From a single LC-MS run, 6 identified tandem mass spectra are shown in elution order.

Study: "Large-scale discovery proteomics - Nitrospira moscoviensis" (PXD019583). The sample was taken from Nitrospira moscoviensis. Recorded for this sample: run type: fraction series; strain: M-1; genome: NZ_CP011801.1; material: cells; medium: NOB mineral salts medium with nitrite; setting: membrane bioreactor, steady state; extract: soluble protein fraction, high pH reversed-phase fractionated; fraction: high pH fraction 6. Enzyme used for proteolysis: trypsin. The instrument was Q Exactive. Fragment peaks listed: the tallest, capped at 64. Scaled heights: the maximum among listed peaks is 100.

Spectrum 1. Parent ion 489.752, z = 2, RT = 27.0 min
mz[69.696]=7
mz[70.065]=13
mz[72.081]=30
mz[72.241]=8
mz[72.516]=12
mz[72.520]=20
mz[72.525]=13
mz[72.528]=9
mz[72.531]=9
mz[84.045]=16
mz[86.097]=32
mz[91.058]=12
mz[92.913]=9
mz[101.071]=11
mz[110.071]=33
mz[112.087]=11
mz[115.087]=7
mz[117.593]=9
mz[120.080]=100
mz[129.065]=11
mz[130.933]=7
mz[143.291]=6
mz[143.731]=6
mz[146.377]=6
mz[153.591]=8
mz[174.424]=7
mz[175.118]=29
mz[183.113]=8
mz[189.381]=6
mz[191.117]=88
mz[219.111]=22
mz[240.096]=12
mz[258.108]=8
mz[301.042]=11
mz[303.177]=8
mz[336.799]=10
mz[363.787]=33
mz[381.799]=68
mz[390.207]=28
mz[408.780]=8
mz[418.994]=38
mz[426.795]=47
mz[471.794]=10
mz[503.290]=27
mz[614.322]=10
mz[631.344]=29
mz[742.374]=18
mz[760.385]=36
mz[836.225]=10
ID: AFEQLSQR
Assignment confidence: 99%
Ion assignments: F immonium (120.080), a2 (191.117), y6 (760.385), L/I immonium (86.097), y5 (631.344), y1 (175.118), y3 (390.207), y4 (503.290), b2 (219.111), y6-H2O (742.374), E-H2O immonium (84.045), int EQ-H2O (240.096), Q immonium (101.071), R-NH3 immonium (112.087), y5-NH3 (614.322), int EQ (258.108), y2 (303.177)

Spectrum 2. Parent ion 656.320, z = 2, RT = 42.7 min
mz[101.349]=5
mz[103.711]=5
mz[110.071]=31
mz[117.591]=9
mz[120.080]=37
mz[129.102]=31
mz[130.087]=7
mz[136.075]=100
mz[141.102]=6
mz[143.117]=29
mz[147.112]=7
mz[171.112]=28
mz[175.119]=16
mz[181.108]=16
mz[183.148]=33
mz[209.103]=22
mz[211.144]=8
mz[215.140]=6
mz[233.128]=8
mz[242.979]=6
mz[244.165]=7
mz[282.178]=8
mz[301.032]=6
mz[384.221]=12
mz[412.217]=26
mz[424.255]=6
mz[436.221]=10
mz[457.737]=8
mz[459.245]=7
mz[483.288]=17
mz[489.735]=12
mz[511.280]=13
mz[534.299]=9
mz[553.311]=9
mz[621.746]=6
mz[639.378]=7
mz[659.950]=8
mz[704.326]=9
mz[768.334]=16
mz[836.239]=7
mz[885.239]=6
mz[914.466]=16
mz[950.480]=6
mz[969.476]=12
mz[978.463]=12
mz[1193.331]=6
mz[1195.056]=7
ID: AVYPINAM(+15.99)GMTK
Assignment confidence: 85%
Runners-up: anything else, 15%
Ion assignments: Y immonium (136.075), y1-H2O (129.102), a2 (143.117), b2 (171.112), y9-CH4SO (914.466), y7 (768.334), y9++ (489.735), y9 (978.463), y4 (436.221), y9-CH4SO++ (457.737), y1-NH3 (130.087), y1 (147.112)

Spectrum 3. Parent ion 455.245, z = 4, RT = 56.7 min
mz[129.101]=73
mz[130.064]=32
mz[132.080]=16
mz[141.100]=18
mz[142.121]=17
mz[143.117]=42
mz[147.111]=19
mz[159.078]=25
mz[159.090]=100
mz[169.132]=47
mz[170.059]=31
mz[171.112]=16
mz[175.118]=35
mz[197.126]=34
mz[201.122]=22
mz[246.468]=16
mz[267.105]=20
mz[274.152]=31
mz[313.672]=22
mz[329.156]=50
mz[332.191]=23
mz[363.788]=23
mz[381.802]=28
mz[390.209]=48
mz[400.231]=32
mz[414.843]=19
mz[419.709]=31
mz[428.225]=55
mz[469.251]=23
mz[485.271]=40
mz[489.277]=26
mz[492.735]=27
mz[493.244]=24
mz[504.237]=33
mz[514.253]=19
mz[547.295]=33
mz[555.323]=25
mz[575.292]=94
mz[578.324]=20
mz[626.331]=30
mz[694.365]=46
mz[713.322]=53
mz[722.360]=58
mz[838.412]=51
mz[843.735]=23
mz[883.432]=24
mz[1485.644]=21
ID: KGDLALPVWPDHVGSAR
Assignment confidence: 90%
Ion assignments: W immonium (159.090), y8 (838.412), y4 (390.209), y13-NH3++ (694.365), b5 (485.271), y1 (175.118), y9-NH3++ (504.237), y8++ (419.709), y6 (626.331), y5 (489.277), y6++ (313.672)
Likely co-fragmented peptide: GRDVFFLTGLDEHGQK [z=4] - y1 (147.111), b3 (329.156), y3 (332.191), b4 (428.225), y4 (469.251), b5 (575.292), y6 (713.322), b6 (722.360)

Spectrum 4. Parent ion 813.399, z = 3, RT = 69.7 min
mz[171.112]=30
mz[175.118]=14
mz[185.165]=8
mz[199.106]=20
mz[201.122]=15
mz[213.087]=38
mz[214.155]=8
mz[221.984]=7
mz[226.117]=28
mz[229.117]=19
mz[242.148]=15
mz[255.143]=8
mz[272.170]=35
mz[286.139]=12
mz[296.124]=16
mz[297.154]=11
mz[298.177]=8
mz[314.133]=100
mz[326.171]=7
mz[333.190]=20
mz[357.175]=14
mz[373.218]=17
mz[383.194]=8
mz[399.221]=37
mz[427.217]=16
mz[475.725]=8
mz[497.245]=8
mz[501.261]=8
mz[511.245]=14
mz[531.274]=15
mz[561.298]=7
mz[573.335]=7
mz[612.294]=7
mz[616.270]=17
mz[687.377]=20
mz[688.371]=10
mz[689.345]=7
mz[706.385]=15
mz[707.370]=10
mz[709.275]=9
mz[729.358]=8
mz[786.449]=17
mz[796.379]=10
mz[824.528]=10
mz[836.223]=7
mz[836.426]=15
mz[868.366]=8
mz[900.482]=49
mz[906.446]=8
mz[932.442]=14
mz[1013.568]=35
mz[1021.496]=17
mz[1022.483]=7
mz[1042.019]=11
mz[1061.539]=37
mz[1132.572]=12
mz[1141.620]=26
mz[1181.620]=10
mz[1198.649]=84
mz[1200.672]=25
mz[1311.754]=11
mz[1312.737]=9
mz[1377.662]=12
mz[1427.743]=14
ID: AGIDPQAHC(+57.02)DKLAPQFQDLWK
Assignment confidence: 90%
Ion assignments: y8 (1061.539), y11++ (687.377), y2 (333.190), b3 (242.148), y6 (836.426), y8++ (531.274), b4 (357.175), b13 (1377.662), y9 (1132.572), a3 (214.155), y4 (561.298)
Likely co-fragmented peptide: TPDIGQLNVNSLTPR [z=2] - y1 (175.118), b2 (199.106), y2 (272.170), b3 (314.133), y3 (373.218), b4 (427.217), y5 (573.335), b6 (612.294), y8 (900.482), y9 (1013.568), y10 (1141.620), y11 (1198.649)

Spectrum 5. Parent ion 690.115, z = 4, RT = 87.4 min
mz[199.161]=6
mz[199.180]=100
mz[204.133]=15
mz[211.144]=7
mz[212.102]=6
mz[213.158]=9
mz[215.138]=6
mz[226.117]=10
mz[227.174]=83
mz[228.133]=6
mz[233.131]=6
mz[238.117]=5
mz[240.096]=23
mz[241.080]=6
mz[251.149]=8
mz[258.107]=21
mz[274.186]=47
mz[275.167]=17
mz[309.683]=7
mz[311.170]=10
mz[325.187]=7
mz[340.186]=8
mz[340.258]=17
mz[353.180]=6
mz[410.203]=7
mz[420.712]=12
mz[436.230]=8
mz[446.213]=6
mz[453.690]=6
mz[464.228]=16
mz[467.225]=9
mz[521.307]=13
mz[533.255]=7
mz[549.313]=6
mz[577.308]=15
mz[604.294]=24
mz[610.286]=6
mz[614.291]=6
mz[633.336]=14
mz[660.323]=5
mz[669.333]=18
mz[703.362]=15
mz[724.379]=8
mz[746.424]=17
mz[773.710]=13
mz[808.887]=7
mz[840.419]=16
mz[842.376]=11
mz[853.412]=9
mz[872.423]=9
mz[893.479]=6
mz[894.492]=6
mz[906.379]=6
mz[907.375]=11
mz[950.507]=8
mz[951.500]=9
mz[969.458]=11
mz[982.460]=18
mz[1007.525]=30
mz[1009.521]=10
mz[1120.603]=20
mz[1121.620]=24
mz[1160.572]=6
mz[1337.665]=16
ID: LIIVPGATHLFEEPGTLEHVAEEAGK
Assignment confidence: 90%
Ion assignments: a2 (199.180), b2 (227.174), y6 (604.294), int EAG-H2O (240.096), int EAG (258.107), y13++ (669.333), b3 (340.258), y3 (275.167), y8 (840.419), y13 (1337.665), y7 (703.362), y2 (204.133), int PGATHL (577.308), y22+++ (773.710), y8++ (420.712), y9 (969.458), int PGA (226.117), int IV (213.158), int HL (251.149), b18-H2O++ (950.507), y5 (533.255), int VPGA (325.187), int TL (215.138), y13-H2O++ (660.323)

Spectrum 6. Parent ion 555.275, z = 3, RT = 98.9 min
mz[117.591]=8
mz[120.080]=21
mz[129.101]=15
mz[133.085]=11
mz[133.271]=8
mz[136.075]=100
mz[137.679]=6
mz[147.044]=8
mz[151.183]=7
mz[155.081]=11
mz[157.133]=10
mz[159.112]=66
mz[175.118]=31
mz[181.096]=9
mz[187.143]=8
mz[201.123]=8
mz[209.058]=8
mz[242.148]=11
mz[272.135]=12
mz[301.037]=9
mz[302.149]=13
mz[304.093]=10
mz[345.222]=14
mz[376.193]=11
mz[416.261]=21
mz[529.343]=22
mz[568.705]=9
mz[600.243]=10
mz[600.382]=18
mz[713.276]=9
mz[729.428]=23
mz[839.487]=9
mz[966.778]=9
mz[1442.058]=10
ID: MGDMASTLQEALAGIR
Assignment confidence: 90%
Ion assignments: y1 (175.118), y7 (729.428), y5 (529.343), y4 (416.261), y6 (600.382), y3 (345.222), int LAG (242.148), b3 (304.093), y8-H2O (839.487)